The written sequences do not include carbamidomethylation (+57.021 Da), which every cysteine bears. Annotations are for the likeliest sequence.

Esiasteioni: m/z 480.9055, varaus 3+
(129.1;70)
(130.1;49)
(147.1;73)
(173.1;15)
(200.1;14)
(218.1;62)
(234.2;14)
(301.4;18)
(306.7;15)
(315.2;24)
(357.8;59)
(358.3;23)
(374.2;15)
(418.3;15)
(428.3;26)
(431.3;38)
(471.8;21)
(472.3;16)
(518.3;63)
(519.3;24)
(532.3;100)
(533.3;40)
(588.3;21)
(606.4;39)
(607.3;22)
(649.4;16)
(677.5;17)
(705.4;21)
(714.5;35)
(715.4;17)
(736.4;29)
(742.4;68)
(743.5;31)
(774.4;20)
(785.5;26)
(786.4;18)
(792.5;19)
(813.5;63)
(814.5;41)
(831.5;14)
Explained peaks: 374.2: y4, 431.3: y5, 518.3: y6, 649.4: y7, 736.4: y8, 418.3: y9²⁺, 606.4: b6, 705.4: b7, 792.5: b8, 588.3: b6-H2O, 774.4: b8-H2O, 129.1: a1
Best match: RGAFSSVSMSGGAGR[+14.0157] (probable, 85%)
Formula: C58H97N21O20S
Calculated mass: 1439.6939 Da
Error: +0.5 ppm
Share of listed intensity explained: 28%
From protein: Keratin, type II cytoskeletal 4 (KRT4, P19013)
Organism: Homo sapiens
Measured neutral mass: 1439.695 Da

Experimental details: Source organism: Homo sapiens. The sample: material: cervical cytology cells (ThinPrep liquid-based sample); method: Orbitrap Fusion, DDA. The sample was digested using trypsin. Low-resolution MS/MS; allow 0.5 m/z on fragment masses.